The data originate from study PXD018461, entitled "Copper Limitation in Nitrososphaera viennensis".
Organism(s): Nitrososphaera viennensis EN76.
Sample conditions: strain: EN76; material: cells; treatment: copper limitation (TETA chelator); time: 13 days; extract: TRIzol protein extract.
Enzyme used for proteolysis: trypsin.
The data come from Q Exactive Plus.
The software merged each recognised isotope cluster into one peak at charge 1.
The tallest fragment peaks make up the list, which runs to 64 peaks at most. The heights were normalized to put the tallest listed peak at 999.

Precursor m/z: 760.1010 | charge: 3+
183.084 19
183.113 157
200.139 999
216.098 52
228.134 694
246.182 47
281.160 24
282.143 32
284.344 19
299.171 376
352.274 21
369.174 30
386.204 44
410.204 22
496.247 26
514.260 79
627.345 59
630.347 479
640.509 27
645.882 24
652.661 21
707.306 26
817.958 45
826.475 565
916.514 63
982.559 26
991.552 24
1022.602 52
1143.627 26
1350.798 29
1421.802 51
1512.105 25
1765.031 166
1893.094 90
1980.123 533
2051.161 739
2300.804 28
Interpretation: NLASQIPGRVVNISAKPGTEVK
Assignment confidence: 90%
Molecular formula: C99H172N30O31; Monoisotopic mass: 2277.2805 Da; Mass error: +0.3 ppm; Intensity explained: 90%; Backbone bonds with an ion: 9 of 21; Taxon: Nitrososphaera viennensis; Neutral mass: 2277.281 Da; Order not shown by the fragments: N1-L2, P7-V11, N12-I13, S14-K16, P17-E20, V21-K22
Fragment assignments: 200.139 -> a2, 216.098 -> internal SQ, 228.134 -> b2, 246.182 -> y2, 281.160 -> b3-H2O, 282.143 -> b3-NH3, 299.171 -> b3, 369.174 -> b4-NH3, 386.204 -> b4, 496.247 -> b5-H2O, 514.260 -> b5, 627.345 -> b6, 630.347 -> y6, 817.958 -> y16-NH3(2+), 826.475 -> y16(2+), 916.514 -> y9, 1143.627 -> y11, 1765.031 -> y17, 1893.094 -> y18, 1980.123 -> y19, 2051.161 -> y20